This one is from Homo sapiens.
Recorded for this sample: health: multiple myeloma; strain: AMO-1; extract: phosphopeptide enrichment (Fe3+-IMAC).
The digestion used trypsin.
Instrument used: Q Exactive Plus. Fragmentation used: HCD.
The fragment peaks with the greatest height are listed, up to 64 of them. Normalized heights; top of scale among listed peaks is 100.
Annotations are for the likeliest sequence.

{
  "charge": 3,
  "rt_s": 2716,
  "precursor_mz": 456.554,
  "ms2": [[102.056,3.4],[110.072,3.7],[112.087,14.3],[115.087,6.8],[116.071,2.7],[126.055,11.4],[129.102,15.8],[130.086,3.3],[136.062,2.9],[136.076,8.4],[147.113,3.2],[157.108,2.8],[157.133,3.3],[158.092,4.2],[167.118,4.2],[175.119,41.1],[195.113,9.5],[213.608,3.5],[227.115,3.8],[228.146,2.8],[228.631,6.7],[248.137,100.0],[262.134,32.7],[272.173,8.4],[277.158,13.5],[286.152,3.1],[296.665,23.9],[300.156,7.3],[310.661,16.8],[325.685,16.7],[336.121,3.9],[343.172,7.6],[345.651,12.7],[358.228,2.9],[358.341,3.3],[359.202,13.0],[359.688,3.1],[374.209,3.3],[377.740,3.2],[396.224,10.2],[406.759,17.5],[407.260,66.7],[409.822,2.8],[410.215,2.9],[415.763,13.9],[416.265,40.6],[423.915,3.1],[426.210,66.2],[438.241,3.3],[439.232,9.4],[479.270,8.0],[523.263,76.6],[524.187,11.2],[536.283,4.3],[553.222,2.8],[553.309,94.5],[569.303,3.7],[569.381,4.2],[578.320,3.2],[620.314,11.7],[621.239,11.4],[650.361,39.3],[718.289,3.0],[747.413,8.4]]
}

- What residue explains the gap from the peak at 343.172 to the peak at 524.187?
  A gap of 181.015 fits threonine (T) with phosphorylation, residue mass 181.014.

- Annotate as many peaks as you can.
  175.119	y1
359.202	y3
228.631	y4^2
553.309	y5
277.158	y5^2
650.361	y6
325.685	y6^2
747.413	y7
374.209	y7^2
286.152	b2
343.172	b3
524.187	b4
621.239	b5
718.289	b6
157.108	y1-18
158.092	y1-17
438.241	y4-18
439.232	y4-17
536.283	y5-17
426.210	b4-98
213.608	b4-98^2
523.263	b5-98
262.134	b5-98^2
620.314	b6-98
310.661	b6-98^2
167.118	internal-PP-28
195.113	internal-PP
102.056	imm. E
112.087	imm. R-17

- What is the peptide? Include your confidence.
  REGT[+79.9663]PPPPPPSR
P(correct): 99%